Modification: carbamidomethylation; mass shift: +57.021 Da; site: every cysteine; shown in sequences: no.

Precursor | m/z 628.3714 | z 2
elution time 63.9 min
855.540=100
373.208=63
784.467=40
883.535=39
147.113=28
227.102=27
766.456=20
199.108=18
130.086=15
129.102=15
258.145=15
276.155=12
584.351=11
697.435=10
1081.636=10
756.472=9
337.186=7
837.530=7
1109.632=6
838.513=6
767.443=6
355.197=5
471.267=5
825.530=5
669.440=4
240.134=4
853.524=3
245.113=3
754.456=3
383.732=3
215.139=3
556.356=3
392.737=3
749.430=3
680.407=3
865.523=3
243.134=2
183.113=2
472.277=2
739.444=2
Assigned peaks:
| m/z | ion |
|---|---|
| 129.10 | y1-H2O |
| 130.09 | y1-NH3 |
| 147.11 | y1 |
| 199.11 | int(PE-CO) |
| 227.10 | int(PE) |
| 258.15 | y2-H2O |
| 276.16 | y2 |
| 355.20 | y3-H2O |
| 373.21 | y3 |
| 383.73 | b7-H2O++ |
| 392.74 | b7++ |
| 471.27 | b4 |
| 472.28 | y4 |
| 556.36 | a5 |
| 584.35 | b5 |
| 669.44 | a6 |
| 680.41 | b6-NH3 |
| 697.44 | b6 |
| 756.47 | a7 |
| 766.46 | b7-H2O |
| 767.44 | b7-NH3 |
| 784.47 | b7 |
| 855.54 | a8 |
| 865.52 | b8-H2O |
| 883.54 | b8 |
| 1081.64 | a10 |
| 1109.63 | b10 |
Candidate: RLNSLLSVPEK
Confidence: 99%
Also possible: nothing close
Monoisotopic mass: 1254.7296 Da | Mass error: -1.1 ppm | Matched intensity: 90% | Protein match: C1GALT1-specific chaperone 1 (C1galt1c1, Q9JMG2) | Measured neutral mass: 1254.728 Da

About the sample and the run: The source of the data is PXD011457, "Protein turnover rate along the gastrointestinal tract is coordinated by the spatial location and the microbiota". The sample comes from Mus musculus. Experimental condition: fraction: SAX fraction pH 11. The protease here was trypsin. Precursors were fragmented using HCD.